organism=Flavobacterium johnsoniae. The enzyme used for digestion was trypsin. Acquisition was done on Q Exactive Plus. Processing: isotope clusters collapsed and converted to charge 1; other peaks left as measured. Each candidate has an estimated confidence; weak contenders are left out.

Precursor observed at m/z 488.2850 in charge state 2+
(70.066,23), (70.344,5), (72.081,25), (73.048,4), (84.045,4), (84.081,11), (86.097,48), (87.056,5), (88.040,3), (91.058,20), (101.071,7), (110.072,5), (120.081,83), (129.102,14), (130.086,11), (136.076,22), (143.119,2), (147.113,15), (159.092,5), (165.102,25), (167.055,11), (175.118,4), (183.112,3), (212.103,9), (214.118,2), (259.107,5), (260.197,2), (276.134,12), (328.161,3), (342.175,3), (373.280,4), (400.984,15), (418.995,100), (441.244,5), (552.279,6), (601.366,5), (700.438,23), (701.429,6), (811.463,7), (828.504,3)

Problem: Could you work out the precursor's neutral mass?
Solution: Evaluating 2 × (m/z − 1.00728) gives 974.555 Da.

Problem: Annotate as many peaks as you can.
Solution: 120.08 is Imm-F | 86.10 is Imm-L/I | 72.08 is Imm-V | 700.44 is y(6) | 147.11 is y(1) | 129.10 is y(1)-H2O | 276.13 is b(2) | 84.08 is Imm-K-NH3 | 130.09 is y(1)-NH3 | 811.46 is y(7)-NH3 | 101.07 is Imm-Q | 259.11 is b(2)-NH3 | 87.06 is Imm-N | 441.24 is int. VNNL | 601.37 is y(5) | 373.28 is y(3) | 84.05 is Imm-Q-NH3 | 342.18 is int. QVN | 328.16 is int. VNN | 260.20 is y(2) | 214.12 is int. VN

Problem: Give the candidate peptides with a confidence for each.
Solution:
1) FQVNNLLK, high

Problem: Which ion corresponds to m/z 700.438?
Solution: The ion observed at m/z 700.438 is y(6). It represents the last 6 residues (VNNLLK), charge 1+.

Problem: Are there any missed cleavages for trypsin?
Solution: The peptide contains none.

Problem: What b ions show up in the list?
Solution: b2.

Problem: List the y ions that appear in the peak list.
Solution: y1, y2, y3, y5 and y6.